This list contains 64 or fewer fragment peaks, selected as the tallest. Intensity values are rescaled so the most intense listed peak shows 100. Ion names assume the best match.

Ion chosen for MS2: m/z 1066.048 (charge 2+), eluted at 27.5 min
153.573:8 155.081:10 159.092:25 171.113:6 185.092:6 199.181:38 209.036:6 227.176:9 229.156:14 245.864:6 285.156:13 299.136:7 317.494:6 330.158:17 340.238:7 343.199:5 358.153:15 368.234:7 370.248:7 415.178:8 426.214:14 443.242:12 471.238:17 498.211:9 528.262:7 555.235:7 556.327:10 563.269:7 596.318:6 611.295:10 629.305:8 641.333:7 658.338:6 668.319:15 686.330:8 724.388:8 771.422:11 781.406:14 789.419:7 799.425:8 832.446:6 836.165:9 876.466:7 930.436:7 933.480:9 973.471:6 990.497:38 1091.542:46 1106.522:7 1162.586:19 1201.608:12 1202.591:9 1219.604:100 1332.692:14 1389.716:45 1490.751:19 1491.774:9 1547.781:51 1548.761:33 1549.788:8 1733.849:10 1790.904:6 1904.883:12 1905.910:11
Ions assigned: 789.42 is y8 | 876.47 is y9 +S | 933.48 is y10 +G | 990.50 is y11 +G | 1091.54 is y12 +T | 1162.59 is y13 +A | 1219.60 is y14 +G | 1332.69 is y15 +I | 1389.72 is y16 +G | 1490.75 is y17 +T | 1547.78 is y18 +G | 1733.85 is y19 +W | 1790.90 is y20 +G | 1904.88 is y22 +GG | 227.18 is b2 +II | 641.33 is b7 | 799.43 is b9 +TG | 343.20 is y4-18 | 771.42 is y8-18 | 973.47 is y11-17 | 1201.61 is y14-18 | 1202.59 is y14-17 | 658.34 is y15-17^2+ | 724.39 is b8-18 | 781.41 is b9-18 | 199.18 is a2 | 171.11 is int. IG | 285.16 is int. IGGG | 358.15 is int. GGGW | 159.09 is Imm-W
Best candidate: IIGGGWGTGIGATGGSSRANAGTL (prob. 0.99)
Modified residues: none
Monoisotopic mass: 2130.0818 Da
Share of listed intensity explained: 64%
Protein: Uncharacterized protein (NITMOv2_4127, A0A0K2GI30)
Observed mass: 2130.081 Da

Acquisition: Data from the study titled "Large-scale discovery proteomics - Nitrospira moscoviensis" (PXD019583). The sample comes from Nitrospira moscoviensis. Experimental condition: strain: M-1; genome: NZ_CP011801.1; material: cells; medium: NOB mineral salts medium with nitrite; setting: membrane bioreactor, steady state; extract: membrane protein fraction (DDM solubilised). The protein sample was treated with chymotrypsin for digestion. These spectra were measured on Q Exactive.